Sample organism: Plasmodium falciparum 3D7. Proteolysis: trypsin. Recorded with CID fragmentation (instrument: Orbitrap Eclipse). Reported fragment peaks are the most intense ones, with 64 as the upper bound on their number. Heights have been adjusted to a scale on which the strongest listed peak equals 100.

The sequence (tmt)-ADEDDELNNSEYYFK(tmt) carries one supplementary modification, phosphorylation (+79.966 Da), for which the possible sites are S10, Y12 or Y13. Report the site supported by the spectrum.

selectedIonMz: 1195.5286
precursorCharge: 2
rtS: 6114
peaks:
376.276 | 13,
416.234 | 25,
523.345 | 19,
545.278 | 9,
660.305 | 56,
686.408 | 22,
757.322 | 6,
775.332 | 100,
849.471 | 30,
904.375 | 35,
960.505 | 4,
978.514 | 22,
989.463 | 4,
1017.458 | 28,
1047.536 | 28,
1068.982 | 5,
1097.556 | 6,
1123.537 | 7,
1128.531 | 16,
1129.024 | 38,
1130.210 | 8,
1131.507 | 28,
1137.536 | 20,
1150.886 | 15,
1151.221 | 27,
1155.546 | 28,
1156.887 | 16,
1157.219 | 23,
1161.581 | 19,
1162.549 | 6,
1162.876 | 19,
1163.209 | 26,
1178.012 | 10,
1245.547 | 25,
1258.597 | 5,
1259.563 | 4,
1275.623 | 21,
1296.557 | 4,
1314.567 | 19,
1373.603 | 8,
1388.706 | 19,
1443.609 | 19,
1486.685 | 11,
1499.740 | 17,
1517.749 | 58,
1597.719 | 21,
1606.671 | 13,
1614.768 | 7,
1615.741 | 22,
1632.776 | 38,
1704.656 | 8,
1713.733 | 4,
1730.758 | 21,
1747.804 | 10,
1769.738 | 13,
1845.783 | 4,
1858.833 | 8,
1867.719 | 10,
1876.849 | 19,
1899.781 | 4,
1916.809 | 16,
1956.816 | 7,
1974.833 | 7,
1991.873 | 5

The signal assigned to y(4) at 849.471 and y(5) at 978.514 is compatible with S10 and not with Y12. Ion evidence (y(3) at 686.408, y(4) at 849.471 and y(5) at 978.514) fits S10, not Y13. Site: S10. Peptide: (tmt)-ADEDDELNNS(ph)EYYFK(tmt).

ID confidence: 0.99
Ions assigned: 376.276 = y(1) | 416.234 = b(2) | 523.345 = y(2) | 545.278 = b(3) | 660.305 = b(4) | 686.408 = y(3) | 757.322 = b(5)-H2O | 775.332 = b(5) | 849.471 = y(4) | 904.375 = b(6) | 960.505 = y(5)-H2O | 978.514 = y(5) | 989.463 = a(7) | 1017.458 = b(7) | 1047.536 = y(6)-H3PO4 | 1131.507 = b(8) | 1161.581 = y(7)-H3PO4 | 1245.547 = b(9) | 1259.563 = y(7) | 1275.623 = y(8)-H3PO4 | 1314.567 = b(10)-H3PO4 | 1373.603 = y(8) | 1388.706 = y(9)-H3PO4 | 1443.609 = b(11)-H3PO4 | 1486.685 = y(9) | 1517.749 = y(10)-H3PO4 | 1597.719 = y(10)-H2O | 1606.671 = b(12)-H3PO4 | 1615.741 = y(10) | 1632.776 = y(11)-H3PO4 | 1704.656 = b(12) | 1713.733 = y(11)-NH3 | 1730.758 = y(11) | 1747.804 = y(12)-H3PO4 | 1769.738 = b(13)-H3PO4 | 1845.783 = y(12) | 1867.719 = b(13) | 1876.849 = y(13)-H3PO4 | 1916.809 = b(14)-H3PO4 | 1956.816 = y(13)-H2O | 1974.833 = y(13) | 1991.873 = y(14)-H3PO4